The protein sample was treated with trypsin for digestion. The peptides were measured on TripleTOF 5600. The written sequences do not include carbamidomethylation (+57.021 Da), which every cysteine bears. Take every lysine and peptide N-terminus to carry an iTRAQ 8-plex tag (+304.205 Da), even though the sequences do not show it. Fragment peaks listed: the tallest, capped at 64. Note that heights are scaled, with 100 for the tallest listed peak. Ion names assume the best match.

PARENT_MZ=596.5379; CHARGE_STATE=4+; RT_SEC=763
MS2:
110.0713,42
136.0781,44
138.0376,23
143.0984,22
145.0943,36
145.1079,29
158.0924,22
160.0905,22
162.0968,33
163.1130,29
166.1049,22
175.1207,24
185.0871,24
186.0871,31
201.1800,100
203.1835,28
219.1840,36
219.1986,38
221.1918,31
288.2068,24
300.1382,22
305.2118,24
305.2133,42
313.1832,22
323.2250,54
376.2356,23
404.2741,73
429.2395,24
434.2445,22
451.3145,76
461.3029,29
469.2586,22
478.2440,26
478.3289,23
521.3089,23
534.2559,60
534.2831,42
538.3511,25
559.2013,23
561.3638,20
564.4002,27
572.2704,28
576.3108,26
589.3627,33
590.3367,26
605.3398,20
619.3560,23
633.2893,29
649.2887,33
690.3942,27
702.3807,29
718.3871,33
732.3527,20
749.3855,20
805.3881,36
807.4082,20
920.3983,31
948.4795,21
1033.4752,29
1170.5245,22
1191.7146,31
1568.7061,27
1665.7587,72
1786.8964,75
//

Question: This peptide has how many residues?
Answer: 21 residues in total.

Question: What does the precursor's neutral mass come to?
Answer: 2382.122 Da. Working: subtract the proton mass 1.00728 from the m/z, then multiply by 4.

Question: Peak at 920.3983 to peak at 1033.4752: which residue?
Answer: The residue matching the gap of 113.0769 is leucine or isoleucine (L/I), residue mass 113.0841.

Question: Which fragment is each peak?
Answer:
110.0713 imm H
158.0924 y1-NH3
175.1207 y1
305.2118 whole tag
404.2741 b1
461.3029 b2
534.2559 y6
561.3638 a3
589.3627 b3
633.2893 internal PPDSVH
649.2887 y7
718.3871 b4
805.3881 y9
920.3983 y10
1033.4752 y11
1170.5245 y12
1568.7061 y16
1665.7587 y17

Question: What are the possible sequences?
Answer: VGQEPPDSVHLDGVDSGGTGR
Probability correct: 99%
Alternative assignments: n/a

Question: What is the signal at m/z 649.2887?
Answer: The ion y7 gives the peak at m/z 649.2887; it corresponds to the last 7 residues (DSGGTGR), charge 1+.

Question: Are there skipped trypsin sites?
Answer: None were missed.

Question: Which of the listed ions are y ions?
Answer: y1, y6, y7, y9, y10, y11, y12, y16 and y17.

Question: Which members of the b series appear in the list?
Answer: b1, b2, b3 and b4.